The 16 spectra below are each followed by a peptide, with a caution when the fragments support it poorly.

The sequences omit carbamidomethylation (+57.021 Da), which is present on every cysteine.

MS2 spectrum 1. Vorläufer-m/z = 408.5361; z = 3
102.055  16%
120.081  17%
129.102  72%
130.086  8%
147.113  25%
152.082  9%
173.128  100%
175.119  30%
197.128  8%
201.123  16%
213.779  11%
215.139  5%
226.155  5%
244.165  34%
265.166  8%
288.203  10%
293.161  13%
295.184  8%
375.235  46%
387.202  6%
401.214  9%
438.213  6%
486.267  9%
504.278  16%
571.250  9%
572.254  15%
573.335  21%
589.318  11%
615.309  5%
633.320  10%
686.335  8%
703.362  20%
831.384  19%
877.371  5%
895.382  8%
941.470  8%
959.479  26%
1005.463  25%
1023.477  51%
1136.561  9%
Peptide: SLKDM[Oxidation]EESIR, probability 99%
Precursor mass error: +0.1 ppm
Species: Homo sapiens
Explained peaks:
| m/z | ion |
|---|---|
| 102.055 | E immonium |
| 173.128 | a2 |
| 175.119 | y1 |
| 201.123 | b2 |
| 288.203 | y2 |
| 375.235 | y3 |
| 387.202 | parent-CH4SO(3+) |
| 486.267 | y4-H2O |
| 504.278 | y4 |
| 615.309 | y5-H2O |
| 633.320 | y5 |
| 831.384 | y7-CH4SO |
| 877.371 | y7-H2O |
| 895.382 | y7 |
| 959.479 | y8-CH4SO |
| 1005.463 | y8-H2O |
| 1023.477 | y8 |
| 1136.561 | y9 |

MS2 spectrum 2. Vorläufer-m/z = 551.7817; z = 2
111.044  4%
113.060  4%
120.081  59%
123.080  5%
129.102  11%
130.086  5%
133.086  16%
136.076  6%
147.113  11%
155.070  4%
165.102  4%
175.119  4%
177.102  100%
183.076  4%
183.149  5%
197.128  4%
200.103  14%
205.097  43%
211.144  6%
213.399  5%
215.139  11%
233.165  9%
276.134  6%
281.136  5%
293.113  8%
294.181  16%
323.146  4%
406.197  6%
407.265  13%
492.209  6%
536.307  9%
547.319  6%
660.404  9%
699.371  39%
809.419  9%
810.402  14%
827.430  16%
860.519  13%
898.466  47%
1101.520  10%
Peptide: GFAQYELFK, probability 99%
Precursor mass error: -0.6 ppm
Species: Homo sapiens
Explained peaks:
| m/z | ion |
|---|---|
| 120.081 | F immonium |
| 129.102 | y1-H2O |
| 130.086 | y1-NH3 |
| 136.076 | Y immonium |
| 147.113 | y1 |
| 177.102 | a2 |
| 200.103 | int(AQ) |
| 205.097 | b2 |
| 276.134 | b3 |
| 293.113 | int(YE) |
| 294.181 | y2 |
| 406.197 | int(YEL) |
| 407.265 | y3 |
| 492.209 | int(AQYE) |
| 536.307 | y4 |
| 699.371 | y5 |
| 809.419 | y6-H2O |
| 810.402 | y6-NH3 |
| 827.430 | y6 |
| 898.466 | y7 |

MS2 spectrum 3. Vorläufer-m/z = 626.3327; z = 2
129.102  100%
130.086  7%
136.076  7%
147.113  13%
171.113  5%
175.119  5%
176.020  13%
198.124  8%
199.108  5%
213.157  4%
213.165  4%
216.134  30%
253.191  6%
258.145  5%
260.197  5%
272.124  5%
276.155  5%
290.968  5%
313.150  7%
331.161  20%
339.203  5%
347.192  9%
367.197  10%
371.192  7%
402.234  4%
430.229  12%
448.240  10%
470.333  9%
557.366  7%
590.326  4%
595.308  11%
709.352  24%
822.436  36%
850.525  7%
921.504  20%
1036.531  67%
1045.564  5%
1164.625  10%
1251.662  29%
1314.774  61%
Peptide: SKDVINFTAEK, probability 99%
Precursor mass error: +0.1 ppm
Species: Homo sapiens
Explained peaks:
| m/z | ion |
|---|---|
| 129.102 | y1-H2O |
| 130.086 | y1-NH3 |
| 147.113 | y1 |
| 198.124 | b2-H2O |
| 199.108 | b2-NH3 |
| 216.134 | b2 |
| 258.145 | y2-H2O |
| 276.155 | y2 |
| 313.150 | b3-H2O |
| 331.161 | b3 |
| 347.192 | y3 |
| 402.234 | a4 |
| 430.229 | b4 |
| 448.240 | y4 |
| 595.308 | y5 |
| 709.352 | y6 |
| 822.436 | y7 |
| 921.504 | y8 |
| 1036.531 | y9 |
| 1164.625 | y10 |
| 1251.662 | parent |

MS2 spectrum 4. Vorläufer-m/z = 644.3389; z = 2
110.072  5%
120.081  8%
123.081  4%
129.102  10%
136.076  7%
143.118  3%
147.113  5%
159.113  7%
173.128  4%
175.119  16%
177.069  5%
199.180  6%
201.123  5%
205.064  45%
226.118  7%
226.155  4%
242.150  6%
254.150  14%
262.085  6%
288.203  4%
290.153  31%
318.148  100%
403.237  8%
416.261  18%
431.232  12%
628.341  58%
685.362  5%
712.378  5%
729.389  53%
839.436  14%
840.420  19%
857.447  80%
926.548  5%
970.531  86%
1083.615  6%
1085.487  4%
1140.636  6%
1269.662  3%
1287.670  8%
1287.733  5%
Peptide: M[Oxidation]GLIQTPDQLR, probability 99%
Precursor mass error: -1.6 ppm
Species: Homo sapiens
Explained peaks:
| m/z | ion |
|---|---|
| 175.119 | y1 |
| 177.069 | a2 |
| 205.064 | b2 |
| 242.150 | int(IQ) |
| 254.150 | b3-CH4SO |
| 288.203 | y2 |
| 290.153 | a3 |
| 318.148 | b3 |
| 403.237 | a4 |
| 416.261 | y3 |
| 431.232 | b4 |
| 628.341 | y5 |
| 729.389 | y6 |
| 839.436 | y7-H2O |
| 840.420 | y7-NH3 |
| 857.447 | y7 |
| 970.531 | y8 |
| 1083.615 | y9 |
| 1140.636 | y10 |
| 1287.670 | parent |

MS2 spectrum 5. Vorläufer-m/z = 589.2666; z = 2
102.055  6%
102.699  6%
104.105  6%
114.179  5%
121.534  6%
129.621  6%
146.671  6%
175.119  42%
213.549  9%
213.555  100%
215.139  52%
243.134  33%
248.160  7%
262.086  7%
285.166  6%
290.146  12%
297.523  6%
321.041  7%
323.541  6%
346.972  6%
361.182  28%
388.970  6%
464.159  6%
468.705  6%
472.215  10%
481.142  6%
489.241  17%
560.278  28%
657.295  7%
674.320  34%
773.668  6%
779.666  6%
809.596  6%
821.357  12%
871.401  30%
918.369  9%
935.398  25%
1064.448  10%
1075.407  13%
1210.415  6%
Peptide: LENM[Oxidation]NAQADR, probability 99%
Precursor mass error: -0.6 ppm
Species: Homo sapiens
Explained peaks:
| m/z | ion |
|---|---|
| 102.055 | E immonium |
| 175.119 | y1 |
| 215.139 | a2 |
| 243.134 | b2 |
| 262.086 | int(NM[Oxidation]) |
| 290.146 | y2 |
| 361.182 | y3 |
| 472.215 | y4-NH3 |
| 489.241 | y4 |
| 560.278 | y5 |
| 657.295 | y6-NH3 |
| 674.320 | y6 |
| 821.357 | y7 |
| 871.401 | y8-CH4SO |
| 918.369 | y8-NH3 |
| 935.398 | y8 |
| 1064.448 | y9 |

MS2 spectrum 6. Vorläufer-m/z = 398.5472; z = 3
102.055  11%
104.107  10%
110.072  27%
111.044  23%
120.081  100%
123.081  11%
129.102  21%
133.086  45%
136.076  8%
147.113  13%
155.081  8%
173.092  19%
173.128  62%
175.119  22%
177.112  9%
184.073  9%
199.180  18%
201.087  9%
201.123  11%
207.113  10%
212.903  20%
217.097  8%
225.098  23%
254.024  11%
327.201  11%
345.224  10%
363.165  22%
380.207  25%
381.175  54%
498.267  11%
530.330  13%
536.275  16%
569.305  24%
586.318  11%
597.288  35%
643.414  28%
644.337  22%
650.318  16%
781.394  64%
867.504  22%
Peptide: AEIVHGDLSPR, probability 90%
Precursor mass error: -0.2 ppm
Species: Homo sapiens
Explained peaks:
| m/z | ion |
|---|---|
| 102.055 | E immonium |
| 110.072 | H immonium |
| 173.092 | a2 |
| 175.119 | y1 |
| 201.087 | b2 |
| 569.305 | y5-H2O |
| 644.337 | y6 |
| 781.394 | y7 |

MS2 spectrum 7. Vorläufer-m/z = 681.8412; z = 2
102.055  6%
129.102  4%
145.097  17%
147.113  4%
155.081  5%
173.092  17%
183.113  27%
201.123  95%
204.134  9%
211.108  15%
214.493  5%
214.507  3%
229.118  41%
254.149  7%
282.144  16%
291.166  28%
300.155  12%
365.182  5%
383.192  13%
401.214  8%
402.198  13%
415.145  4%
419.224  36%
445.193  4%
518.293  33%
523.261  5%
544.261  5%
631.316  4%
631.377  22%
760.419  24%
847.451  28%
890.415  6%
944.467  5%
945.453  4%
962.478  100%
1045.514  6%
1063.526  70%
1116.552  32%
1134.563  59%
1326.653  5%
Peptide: SESELGRKWDR, probability 60%
Explained peaks:
| m/z | ion |
|---|---|
| 102.055 | E immonium |
| 415.145 | b4-H2O |
| 760.419 | y5 |

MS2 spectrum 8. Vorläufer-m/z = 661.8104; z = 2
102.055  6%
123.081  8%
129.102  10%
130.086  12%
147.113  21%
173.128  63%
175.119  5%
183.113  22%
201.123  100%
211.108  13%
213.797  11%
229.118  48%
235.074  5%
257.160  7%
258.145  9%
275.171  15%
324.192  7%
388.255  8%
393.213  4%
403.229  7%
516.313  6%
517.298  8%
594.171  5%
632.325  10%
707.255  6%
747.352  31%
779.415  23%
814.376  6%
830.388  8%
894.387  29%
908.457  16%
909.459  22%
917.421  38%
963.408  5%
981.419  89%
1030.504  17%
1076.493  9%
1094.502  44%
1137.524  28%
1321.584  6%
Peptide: EVLSM[Oxidation]DDEIQK, probability 99%
Precursor mass error: -0.7 ppm
Species: Homo sapiens
Explained peaks:
| m/z | ion |
|---|---|
| 102.055 | a1 |
| 129.102 | y1-H2O |
| 130.086 | y1-NH3 |
| 147.113 | y1 |
| 201.123 | a2 |
| 211.108 | b2-H2O |
| 229.118 | b2 |
| 235.074 | int(SM[Oxidation]) |
| 257.160 | y2-H2O |
| 258.145 | y2-NH3 |
| 275.171 | y2 |
| 324.192 | b3-H2O |
| 388.255 | y3 |
| 517.298 | y4 |
| 632.325 | y5 |
| 747.352 | y6 |
| 830.388 | y7-CH4SO |
| 894.387 | y7 |
| 917.421 | y8-CH4SO |
| 963.408 | y8-H2O |
| 981.419 | y8 |
| 1030.504 | y9-CH4SO |
| 1076.493 | y9-H2O |
| 1094.502 | y9 |

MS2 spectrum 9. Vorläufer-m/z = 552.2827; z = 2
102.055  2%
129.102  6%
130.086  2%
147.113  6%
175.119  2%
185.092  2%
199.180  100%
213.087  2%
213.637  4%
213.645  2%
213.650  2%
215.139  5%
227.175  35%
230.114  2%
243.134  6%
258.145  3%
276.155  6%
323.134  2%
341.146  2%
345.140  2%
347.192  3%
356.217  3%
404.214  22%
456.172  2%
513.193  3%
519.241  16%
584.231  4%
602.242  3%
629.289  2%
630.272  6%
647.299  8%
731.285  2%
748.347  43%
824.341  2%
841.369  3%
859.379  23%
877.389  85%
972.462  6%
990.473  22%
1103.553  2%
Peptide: LLETQDGAEK, probability 99%
Precursor mass error: +0.2 ppm
Species: Homo sapiens
Explained peaks:
| m/z | ion |
|---|---|
| 102.055 | E immonium |
| 129.102 | y1-H2O |
| 130.086 | y1-NH3 |
| 147.113 | y1 |
| 199.180 | a2 |
| 215.139 | int(LE-CO) |
| 227.175 | b2 |
| 230.114 | int(TQ) |
| 243.134 | int(LE) |
| 258.145 | y2-H2O |
| 276.155 | y2 |
| 345.140 | int(TQD) |
| 347.192 | y3 |
| 356.217 | b3 |
| 404.214 | y4 |
| 519.241 | y5 |
| 629.289 | y6-H2O |
| 630.272 | y6-NH3 |
| 647.299 | y6 |
| 748.347 | y7 |
| 859.379 | y8-H2O |
| 877.389 | y8 |
| 972.462 | y9-H2O |
| 990.473 | y9 |
| 1103.553 | parent |

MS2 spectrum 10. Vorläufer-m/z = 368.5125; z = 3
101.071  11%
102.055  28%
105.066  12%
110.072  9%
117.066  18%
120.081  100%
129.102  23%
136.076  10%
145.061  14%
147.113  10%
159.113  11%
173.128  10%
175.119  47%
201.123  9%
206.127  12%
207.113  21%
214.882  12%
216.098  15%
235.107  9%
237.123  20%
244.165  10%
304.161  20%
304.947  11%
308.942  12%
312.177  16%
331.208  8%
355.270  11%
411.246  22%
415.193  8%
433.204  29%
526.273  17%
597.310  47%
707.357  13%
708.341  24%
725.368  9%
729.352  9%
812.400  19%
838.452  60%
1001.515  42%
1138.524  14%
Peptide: GSFSQADVHR, probability 99%
Precursor mass error: +0.1 ppm
Species: Homo sapiens
Explained peaks:
| m/z | ion |
|---|---|
| 101.071 | Q immonium |
| 110.072 | H immonium |
| 117.066 | a2 |
| 120.081 | F immonium |
| 145.061 | b2 |
| 175.119 | y1 |
| 206.127 | y3(2+) |
| 207.113 | int(SF-CO) |
| 216.098 | int(SQ) |
| 235.107 | int(SF) |
| 312.177 | y2 |
| 411.246 | y3 |
| 526.273 | y4 |
| 597.310 | y5 |
| 707.357 | y6-H2O |
| 708.341 | y6-NH3 |
| 725.368 | y6 |
| 812.400 | y7 |

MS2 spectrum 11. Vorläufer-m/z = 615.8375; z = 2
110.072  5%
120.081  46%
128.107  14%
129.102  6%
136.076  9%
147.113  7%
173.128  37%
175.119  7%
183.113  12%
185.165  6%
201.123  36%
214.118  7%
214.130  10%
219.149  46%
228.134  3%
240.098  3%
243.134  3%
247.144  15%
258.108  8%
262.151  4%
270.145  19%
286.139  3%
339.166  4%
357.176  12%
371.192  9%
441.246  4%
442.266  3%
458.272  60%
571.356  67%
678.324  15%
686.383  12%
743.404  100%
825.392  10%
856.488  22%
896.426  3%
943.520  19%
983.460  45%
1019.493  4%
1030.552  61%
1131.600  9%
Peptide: VTSSLGDIPVSR, probability 99%
Precursor mass error: -0.9 ppm
Species: Homo sapiens
Explained peaks:
| m/z | ion |
|---|---|
| 173.128 | a2 |
| 175.119 | y1 |
| 183.113 | b2-H2O |
| 201.123 | b2 |
| 262.151 | y2 |
| 270.145 | b3-H2O |
| 286.139 | int(LGD) |
| 357.176 | b4-H2O |
| 441.246 | y4-NH3 |
| 458.272 | y4 |
| 571.356 | y5 |
| 686.383 | y6 |
| 743.404 | y7 |
| 856.488 | y8 |
| 943.520 | y9 |
| 1030.552 | y10 |
| 1131.600 | y11 |

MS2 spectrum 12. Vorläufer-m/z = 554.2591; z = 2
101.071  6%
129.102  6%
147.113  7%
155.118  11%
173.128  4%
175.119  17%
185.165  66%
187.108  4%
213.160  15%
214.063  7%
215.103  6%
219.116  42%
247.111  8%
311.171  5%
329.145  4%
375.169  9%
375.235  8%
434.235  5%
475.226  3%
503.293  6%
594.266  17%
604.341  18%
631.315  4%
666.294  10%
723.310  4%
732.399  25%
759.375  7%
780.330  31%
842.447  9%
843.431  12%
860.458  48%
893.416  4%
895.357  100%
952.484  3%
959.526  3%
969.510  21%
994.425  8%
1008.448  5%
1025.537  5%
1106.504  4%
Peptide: LVDGECSTAR, probability 99%
Precursor mass error: +0.9 ppm
Species: Homo sapiens
Explained peaks:
| m/z | ion |
|---|---|
| 175.119 | y1 |
| 185.165 | a2 |
| 187.108 | int(VD-CO) |
| 213.160 | b2 |
| 215.103 | int(VD) |
| 434.235 | y4 |
| 594.266 | y5 |
| 723.310 | y6 |
| 780.330 | y7 |
| 895.357 | y8 |
| 994.425 | y9 |

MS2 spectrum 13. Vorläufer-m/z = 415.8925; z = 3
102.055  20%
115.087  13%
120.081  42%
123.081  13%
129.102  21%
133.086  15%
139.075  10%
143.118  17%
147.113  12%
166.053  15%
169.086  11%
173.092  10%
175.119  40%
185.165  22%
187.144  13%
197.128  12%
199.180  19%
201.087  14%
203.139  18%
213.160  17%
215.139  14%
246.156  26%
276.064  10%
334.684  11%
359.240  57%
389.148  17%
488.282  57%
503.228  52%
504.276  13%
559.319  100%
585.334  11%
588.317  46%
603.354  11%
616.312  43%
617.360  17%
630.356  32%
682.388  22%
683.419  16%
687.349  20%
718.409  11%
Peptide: KVCDIAAELAR, probability 99%
Precursor mass error: +0.8 ppm
Species: Homo sapiens
Explained peaks:
| m/z | ion |
|---|---|
| 102.055 | E immonium |
| 173.092 | int(AE-CO) |
| 175.119 | y1 |
| 201.087 | int(AE) |
| 246.156 | y2 |
| 276.064 | int(CD) |
| 359.240 | y3 |
| 389.148 | int(CDI) |
| 488.282 | y4 |
| 503.228 | b4 |
| 559.319 | y5 |
| 588.317 | a5 |
| 616.312 | b5 |
| 630.356 | y6 |
| 687.349 | b6 |

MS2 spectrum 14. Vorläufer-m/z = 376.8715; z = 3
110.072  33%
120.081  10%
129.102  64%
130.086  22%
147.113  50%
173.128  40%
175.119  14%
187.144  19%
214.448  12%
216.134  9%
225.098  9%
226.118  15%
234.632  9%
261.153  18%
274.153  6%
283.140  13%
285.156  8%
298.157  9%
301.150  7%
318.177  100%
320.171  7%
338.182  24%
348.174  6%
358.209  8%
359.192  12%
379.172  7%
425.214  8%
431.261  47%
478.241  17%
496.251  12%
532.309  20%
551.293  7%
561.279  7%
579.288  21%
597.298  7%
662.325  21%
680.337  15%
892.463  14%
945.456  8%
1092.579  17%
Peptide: SLHSATTIGNK, probability 99%
Precursor mass error: -0.7 ppm
Species: Homo sapiens
Explained peaks:
| m/z | ion |
|---|---|
| 110.072 | H immonium |
| 129.102 | y1-H2O |
| 130.086 | y1-NH3 |
| 147.113 | y1 |
| 173.128 | a2 |
| 216.134 | y4(2+) |
| 225.098 | int(HS) |
| 261.153 | y2 |
| 285.156 | int(IGN) |
| 301.150 | y3-NH3 |
| 318.177 | y3 |
| 320.171 | b3-H2O |
| 338.182 | b3 |
| 425.214 | b4 |
| 431.261 | y4 |
| 478.241 | b5-H2O |
| 496.251 | b5 |
| 532.309 | y5 |
| 579.288 | b6-H2O |
| 597.298 | b6 |
| 680.337 | b7-H2O |

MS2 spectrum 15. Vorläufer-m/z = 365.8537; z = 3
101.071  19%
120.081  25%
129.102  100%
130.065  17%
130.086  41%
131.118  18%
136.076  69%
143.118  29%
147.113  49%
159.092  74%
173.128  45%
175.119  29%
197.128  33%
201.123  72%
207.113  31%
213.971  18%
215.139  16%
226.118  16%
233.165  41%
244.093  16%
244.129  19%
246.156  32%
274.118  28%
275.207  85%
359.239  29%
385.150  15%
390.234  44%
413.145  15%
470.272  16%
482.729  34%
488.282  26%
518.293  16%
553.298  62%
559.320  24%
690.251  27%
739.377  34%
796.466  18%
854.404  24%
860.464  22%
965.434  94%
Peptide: IQDWYDKK, probability 99%
Precursor mass error: -0.4 ppm
Species: Homo sapiens
Explained peaks:
| m/z | ion |
|---|---|
| 101.071 | Q immonium |
| 129.102 | y1-H2O |
| 130.086 | y1-NH3 |
| 136.076 | Y immonium |
| 147.113 | y1 |
| 159.092 | W immonium |
| 244.093 | int(QD) |
| 244.129 | int(DK) |
| 275.207 | y2 |
| 390.234 | y3 |
| 482.729 | y7-H2O(2+) |
| 553.298 | y4 |
| 739.377 | y5 |
| 854.404 | y6 |
| 965.434 | y7-NH3 |

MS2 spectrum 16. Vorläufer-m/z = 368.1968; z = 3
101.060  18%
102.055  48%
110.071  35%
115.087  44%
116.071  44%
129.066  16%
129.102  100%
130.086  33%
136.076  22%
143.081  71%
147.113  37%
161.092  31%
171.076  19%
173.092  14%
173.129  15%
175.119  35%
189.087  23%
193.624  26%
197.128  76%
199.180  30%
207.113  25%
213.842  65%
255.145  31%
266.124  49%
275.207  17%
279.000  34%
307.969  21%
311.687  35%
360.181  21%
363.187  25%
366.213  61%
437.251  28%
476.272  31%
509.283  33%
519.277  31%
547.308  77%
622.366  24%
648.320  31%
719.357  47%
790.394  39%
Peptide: QLAAAEDEKK, probability 99%
Precursor mass error: +1.8 ppm
Explained peaks:
| m/z | ion |
|---|---|
| 102.055 | E immonium |
| 129.102 | y1-H2O |
| 130.086 | y1-NH3 |
| 147.113 | y1 |
| 193.624 | y3-H2O(2+) |
| 275.207 | y2 |
| 360.181 | y6(2+) |
| 366.213 | b4-H2O |
| 437.251 | b5-H2O |
| 519.277 | y4 |
| 648.320 | y5 |
| 719.357 | y6 |
| 790.394 | y7 |

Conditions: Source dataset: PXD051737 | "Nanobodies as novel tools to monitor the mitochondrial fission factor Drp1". The sample was sourced from Homo sapiens. The protein sample was treated with trypsin for digestion. Source instrument: Q Exactive HF. Multiply charged fragments may be listed at their singly charged m/z, since the data were charge-deconvoluted.